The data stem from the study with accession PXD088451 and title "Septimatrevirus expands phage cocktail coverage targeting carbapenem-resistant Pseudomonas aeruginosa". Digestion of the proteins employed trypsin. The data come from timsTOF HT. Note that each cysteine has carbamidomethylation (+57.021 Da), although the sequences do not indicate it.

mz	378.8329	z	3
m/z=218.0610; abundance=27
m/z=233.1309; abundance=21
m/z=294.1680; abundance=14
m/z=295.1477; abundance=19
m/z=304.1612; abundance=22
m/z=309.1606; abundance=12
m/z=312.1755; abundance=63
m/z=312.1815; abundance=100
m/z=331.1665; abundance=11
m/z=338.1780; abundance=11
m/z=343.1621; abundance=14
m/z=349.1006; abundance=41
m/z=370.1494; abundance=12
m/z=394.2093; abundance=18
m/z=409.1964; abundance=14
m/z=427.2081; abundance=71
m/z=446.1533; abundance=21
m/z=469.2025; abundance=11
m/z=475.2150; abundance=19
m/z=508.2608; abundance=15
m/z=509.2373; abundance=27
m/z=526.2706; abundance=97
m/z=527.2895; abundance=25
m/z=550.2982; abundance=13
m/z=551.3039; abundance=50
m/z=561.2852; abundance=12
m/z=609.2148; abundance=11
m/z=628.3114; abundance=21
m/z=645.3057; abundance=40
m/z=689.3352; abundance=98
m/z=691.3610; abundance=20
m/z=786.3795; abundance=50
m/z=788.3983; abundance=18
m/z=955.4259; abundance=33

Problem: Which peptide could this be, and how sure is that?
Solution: CGMPYVDHR
Est. probability: 99%
Next best: n/a

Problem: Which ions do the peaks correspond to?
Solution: 218.0610 b2, 294.1680 y2-H2O, 295.1477 y2-NH3, 312.1755 y2, 349.1006 b3, 409.1964 y3-H2O, 427.2081 y3, 446.1533 b4, 475.2150 internal PYVD, 508.2608 y4-H2O, 509.2373 y4-NH3, 526.2706 y4, 609.2148 b5, 689.3352 y5, 786.3795 y6

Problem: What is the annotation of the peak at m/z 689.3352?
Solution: You are looking at y5 at m/z 689.3352, which corresponds to the last 5 residues (YVDHR), charge 1+.